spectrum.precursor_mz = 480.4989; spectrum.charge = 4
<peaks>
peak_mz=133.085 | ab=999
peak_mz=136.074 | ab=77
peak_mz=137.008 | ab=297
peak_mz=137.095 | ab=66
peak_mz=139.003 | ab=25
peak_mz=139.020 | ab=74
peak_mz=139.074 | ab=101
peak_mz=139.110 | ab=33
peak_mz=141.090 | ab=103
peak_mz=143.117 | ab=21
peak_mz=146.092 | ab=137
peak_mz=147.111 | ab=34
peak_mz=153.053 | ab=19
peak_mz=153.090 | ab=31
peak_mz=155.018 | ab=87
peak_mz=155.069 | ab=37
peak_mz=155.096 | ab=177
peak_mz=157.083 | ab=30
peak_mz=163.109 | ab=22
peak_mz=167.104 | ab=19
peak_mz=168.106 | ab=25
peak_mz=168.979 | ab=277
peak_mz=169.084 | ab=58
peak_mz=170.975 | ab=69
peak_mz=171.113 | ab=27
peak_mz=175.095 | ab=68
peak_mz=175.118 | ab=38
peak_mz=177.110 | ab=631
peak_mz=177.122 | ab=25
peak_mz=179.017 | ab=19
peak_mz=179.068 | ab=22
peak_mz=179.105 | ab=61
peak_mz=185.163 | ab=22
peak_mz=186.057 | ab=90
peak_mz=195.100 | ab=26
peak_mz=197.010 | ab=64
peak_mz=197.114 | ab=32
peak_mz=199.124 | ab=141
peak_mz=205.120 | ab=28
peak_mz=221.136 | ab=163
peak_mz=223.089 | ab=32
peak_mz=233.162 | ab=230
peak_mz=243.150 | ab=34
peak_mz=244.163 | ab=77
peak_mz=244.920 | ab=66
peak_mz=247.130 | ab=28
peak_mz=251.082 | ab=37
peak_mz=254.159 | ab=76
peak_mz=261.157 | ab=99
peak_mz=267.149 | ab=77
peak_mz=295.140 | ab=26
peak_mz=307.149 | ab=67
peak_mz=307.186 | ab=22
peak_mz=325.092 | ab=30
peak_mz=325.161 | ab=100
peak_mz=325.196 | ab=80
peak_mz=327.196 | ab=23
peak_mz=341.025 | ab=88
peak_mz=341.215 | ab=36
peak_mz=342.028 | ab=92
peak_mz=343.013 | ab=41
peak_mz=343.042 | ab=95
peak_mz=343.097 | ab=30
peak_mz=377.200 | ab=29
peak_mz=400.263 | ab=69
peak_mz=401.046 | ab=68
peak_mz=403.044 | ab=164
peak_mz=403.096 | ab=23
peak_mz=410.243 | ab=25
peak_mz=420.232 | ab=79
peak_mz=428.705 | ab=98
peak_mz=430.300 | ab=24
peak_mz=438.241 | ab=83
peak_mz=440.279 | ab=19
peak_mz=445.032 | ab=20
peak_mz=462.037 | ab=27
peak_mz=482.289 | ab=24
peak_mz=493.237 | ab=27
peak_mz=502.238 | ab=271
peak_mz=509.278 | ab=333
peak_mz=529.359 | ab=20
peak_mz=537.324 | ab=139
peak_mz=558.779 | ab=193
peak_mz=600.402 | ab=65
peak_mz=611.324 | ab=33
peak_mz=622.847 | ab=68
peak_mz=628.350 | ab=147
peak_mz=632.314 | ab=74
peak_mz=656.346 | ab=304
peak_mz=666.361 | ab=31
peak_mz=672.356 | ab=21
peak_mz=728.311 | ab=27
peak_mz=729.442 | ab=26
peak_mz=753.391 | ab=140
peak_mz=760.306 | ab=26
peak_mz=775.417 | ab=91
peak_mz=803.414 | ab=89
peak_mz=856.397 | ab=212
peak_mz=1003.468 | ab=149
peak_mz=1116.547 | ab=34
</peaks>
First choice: RPPSAFFLFCSEHRPK - 0.99
Elemental formula: C89H131N25O21S
Theoretical neutral mass: 1917.9672 Da
Precursor error: -0.4 ppm
Intensity explained: 31%
Cleavages seen: 13 of 15
Neutral mass: 1917.966 Da
Residues the ladder does not order: R1-P2, P3-S4
Fragment assignments: y1 = 147.111, y2 = 244.163, y3 = 400.263, y4 = 537.324, y5 = 666.361, y6 = 753.391, y6 2+ = 377.200, y7 = 856.397, y7 2+ = 428.705, y8 = 1003.468, y8 2+ = 502.238, y9 = 1116.547, y9 2+ = 558.779, y10 2+ = 632.314, b2 = 254.159, b4 = 438.241, b5 = 509.278, b6 = 656.346, b7 = 803.414, y8-H2O 2+ = 493.237, b3-H2O 2+ = 167.104, b4-H2O = 420.232, a6 = 628.350, a7 = 775.417

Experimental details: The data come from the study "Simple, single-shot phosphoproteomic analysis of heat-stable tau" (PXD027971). Organisms in this study: Macaca mulatta and Rattus norvegicus. Experimental condition: material: dorsolateral prefrontal cortex; time: 15.5 years of age; age group: young; extract: heat-stable fraction, total lysate (unenriched). The digest was prepared with trypsin. Acquisition was done on Q Exactive.